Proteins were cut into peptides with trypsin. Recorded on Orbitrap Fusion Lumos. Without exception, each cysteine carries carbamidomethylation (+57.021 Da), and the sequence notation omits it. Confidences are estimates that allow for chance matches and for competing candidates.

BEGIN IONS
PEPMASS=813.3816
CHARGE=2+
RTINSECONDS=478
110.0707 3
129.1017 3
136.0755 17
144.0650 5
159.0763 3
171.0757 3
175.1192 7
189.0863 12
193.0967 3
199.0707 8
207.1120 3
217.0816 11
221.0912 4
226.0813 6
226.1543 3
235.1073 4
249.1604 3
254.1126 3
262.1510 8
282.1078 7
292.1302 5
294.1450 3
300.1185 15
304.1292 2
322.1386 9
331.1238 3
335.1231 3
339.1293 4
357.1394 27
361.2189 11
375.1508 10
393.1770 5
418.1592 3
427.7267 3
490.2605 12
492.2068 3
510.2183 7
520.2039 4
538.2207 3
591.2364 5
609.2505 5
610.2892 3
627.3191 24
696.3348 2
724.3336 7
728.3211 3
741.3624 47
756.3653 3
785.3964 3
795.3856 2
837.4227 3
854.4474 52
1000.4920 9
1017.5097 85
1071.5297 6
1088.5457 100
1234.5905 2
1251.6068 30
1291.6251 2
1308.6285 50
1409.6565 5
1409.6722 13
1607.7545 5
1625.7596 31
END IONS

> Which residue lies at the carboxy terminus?
The residue is arginine (R).

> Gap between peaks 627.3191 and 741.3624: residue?
The peaks are 114.0433 apart, matching asparagine (N) with residue mass 114.0429.

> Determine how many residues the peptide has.
14 residues in total.

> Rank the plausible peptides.
DTTGYAYLNHEVSR, near certain

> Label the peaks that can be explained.
175.12 -> y1, 262.15 -> y2, 361.22 -> y3, 490.26 -> y4, 627.32 -> y5, 741.36 -> y6, 854.45 -> y7, 427.73 -> y7^2, 1017.51 -> y8, 1088.55 -> y9, 1251.61 -> y10, 1308.63 -> y11, 1409.67 -> y12, 217.08 -> b2, 375.15 -> b4, 609.25 -> b6, 610.29 -> y5-NH3, 724.33 -> y6-NH3, 837.42 -> y7-NH3, 1000.49 -> y8-NH3, 1071.53 -> y9-NH3, 1234.59 -> y10-NH3, 696.33 -> y12-H2O^2, 199.07 -> b2-H2O, 300.12 -> b3-H2O, 357.14 -> b4-H2O, 520.20 -> b5-H2O, 591.24 -> b6-H2O, 189.09 -> a2, 1625.76 -> prec, 159.08 -> int TG, 193.10 -> int GY-CO, 207.11 -> int YA-CO, 221.09 -> int GY, 235.11 -> int YA, 292.13 -> int GYA, 304.13 -> int TGY-H2O, 322.14 -> int TGY, 393.18 -> int TGYA, 110.07 -> immonium H, 136.08 -> immonium Y

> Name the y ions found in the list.
y1, y2, y3, y4, y5, y6, y7, y8, y9, y10, y11 and y12.

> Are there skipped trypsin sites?
No missed cleavages.

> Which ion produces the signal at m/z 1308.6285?
mz=1308.6285; ion=y11; description=the last 11 residues (GYAYLNHEVSR), charge 1+